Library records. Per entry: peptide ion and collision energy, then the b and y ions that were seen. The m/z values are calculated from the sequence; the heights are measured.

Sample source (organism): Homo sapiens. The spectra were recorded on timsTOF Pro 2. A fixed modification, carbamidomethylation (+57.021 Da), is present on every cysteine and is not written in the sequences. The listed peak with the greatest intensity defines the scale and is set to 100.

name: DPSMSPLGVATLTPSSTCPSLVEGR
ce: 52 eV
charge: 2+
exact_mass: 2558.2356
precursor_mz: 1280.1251
masses: [300.1190,361.1830,431.1595,518.1915,615.2443,728.3284,757.4203,884.4182,955.4553,1056.5031,1105.5306,1169.5870,1270.6348,1289.6155,1390.6631,1604.7948]
heights: [69,74,69,73,100,54,44,44,49,17,42,62,42,53,41,25]
assignment: ["b3","y3","b4","b5","b6","b7","y7","b9","b10","b11","y10","b12","b13","y12","y13","y15"]

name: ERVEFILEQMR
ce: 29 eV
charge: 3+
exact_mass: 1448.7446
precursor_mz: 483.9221
masses: [286.1510,306.1594,338.6760,385.2194,434.2180,514.2620,563.2606,661.3304,676.3447,774.4145,789.4287,887.4985,936.4971]
heights: [33,25,26,6,17,19,51,78,100,20,21,8,14]
assignment: ["b2","y2","y5²⁺","b3","y3","b4","y4","b5","y5","b6","y6","b7","y7"]

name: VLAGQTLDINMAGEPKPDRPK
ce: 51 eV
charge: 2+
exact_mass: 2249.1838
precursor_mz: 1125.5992
masses: [469.2769,612.3464,740.4413,798.4356,837.4941,911.5197,1023.5582,1094.5953,1156.6030,1339.6787]
heights: [100,64,33,49,63,53,71,39,51,95]
assignment: ["b5","y5","y6","b8","y7","b9","y9","y10","b11","y12"]

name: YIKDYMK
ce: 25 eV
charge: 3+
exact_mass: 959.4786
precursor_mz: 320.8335
masses: [278.1533,399.2149,407.6938,441.2166,520.2766,556.2436,684.3385]
heights: [53,60,5,94,50,88,100]
assignment: ["y2","y6²⁺","b6²⁺","y3","b4","y4","y5"]

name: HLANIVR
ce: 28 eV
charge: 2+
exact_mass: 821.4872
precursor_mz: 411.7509
masses: [251.1503,322.1874,387.2714,436.2303,501.3144,549.3143,572.3515,648.3828,685.4355]
heights: [52,52,12,56,100,52,81,47,41]
assignment: ["b2","b3","y3","b4","y4","b5","y5","b6","y6"]

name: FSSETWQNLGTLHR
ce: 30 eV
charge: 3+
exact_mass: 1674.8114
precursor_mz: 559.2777
masses: [235.1077,292.1692,312.1779,348.7112,405.7327,425.2619,451.1823,469.7620,526.3096,552.2300,562.8016,583.3311,613.3254,677.8467,696.4152,721.3628,738.3093,764.8788,810.4581,866.3679,938.5167,980.4108,1124.5959,1225.6437,1251.5641,1364.6481]
heights: [16,24,50,18,18,43,14,23,31,17,17,43,90,56,15,14,19,100,96,11,86,20,10,15,21,9]
assignment: ["b2","y5²⁺","y2","y6²⁺","y7²⁺","y3","b4","y8²⁺","y4","b5","y9²⁺","y5","y10²⁺","y11²⁺","y6","y12²⁺","b6","y13²⁺","y7","b7","y8","b8","y9","y10","b11","b12"]

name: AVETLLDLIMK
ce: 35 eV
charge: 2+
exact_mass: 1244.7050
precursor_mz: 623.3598
masses: [278.1533,391.2374,401.2031,504.3214,514.2872,619.3484,732.4324,742.3981,845.5165,855.4822,946.5641,1075.6068]
heights: [90,35,12,22,70,100,81,36,60,41,81,74]
assignment: ["y2","y3","b4","y4","b5","y5","y6","b7","y7","b8","y8","y9"]

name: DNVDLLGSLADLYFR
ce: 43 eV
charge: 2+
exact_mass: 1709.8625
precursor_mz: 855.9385
masses: [230.0771,322.1874,329.1456,444.1725,485.2507,557.2566,598.3348,670.3406,713.3617,727.3621,784.3988,814.3941,897.4829,984.5149,998.5153,1041.5364,1113.5422,1154.6205,1267.7045,1382.7314]
heights: [43,31,34,48,33,67,39,34,31,48,41,8,35,38,33,100,10,54,26,19]
assignment: ["b2","y2","b3","b4","y3","b5","y4","b6","y5","b7","y6","b8","y7","y8","b10","y9","b11","y10","y11","y12"]